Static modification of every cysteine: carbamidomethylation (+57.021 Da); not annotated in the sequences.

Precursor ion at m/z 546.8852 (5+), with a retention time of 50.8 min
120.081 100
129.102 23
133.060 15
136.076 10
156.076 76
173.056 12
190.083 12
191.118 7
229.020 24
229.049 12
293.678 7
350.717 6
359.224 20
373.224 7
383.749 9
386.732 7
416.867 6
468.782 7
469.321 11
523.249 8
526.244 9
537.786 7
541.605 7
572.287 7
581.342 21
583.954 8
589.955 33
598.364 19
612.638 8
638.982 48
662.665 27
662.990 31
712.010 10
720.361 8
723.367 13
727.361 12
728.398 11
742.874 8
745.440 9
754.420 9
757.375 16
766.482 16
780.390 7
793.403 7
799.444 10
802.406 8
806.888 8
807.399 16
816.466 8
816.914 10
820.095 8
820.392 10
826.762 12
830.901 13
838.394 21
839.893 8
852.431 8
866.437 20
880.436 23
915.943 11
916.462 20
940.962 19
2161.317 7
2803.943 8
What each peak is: imm. F = 120.081, imm. Y = 136.076, y1 = 156.076, b6++ = 373.224, b4 = 469.321, b9-H2O++ = 537.786, b5-NH3 = 581.342, y15+++ = 589.955, b5 = 598.364, y16+++ = 638.982, y17+++ = 662.665, y7 = 727.361, b6-NH3 = 728.398, b6 = 745.440, b7-NH3 = 799.444, b20+++ = 802.406, b7 = 816.466, y8-NH3 = 866.437, b15-NH3++ = 915.943
First choice: KRIAEFAFEYARNNHRSNVTAVH (fairly confident)
Formula: C120H184N40O34
Calculated mass: 2729.3899 Da
Precursor mass error: -0.1 ppm
Backbone bonds with an ion: 8 of 22
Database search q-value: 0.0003
Protein's organism: Homo sapiens
Neutral mass: 2729.390 Da
Stretches of unproven order: K1-A4, E9-R16, S17-T20, A21-V22

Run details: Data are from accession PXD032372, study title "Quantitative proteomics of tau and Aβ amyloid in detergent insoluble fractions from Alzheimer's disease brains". The material is from Homo sapiens. The sample: material: frontal cortex; clinical group: Alzheimer's disease. The proteins had been digested by Lys-N. Spectra from Orbitrap Eclipse, fragmentation method HCD.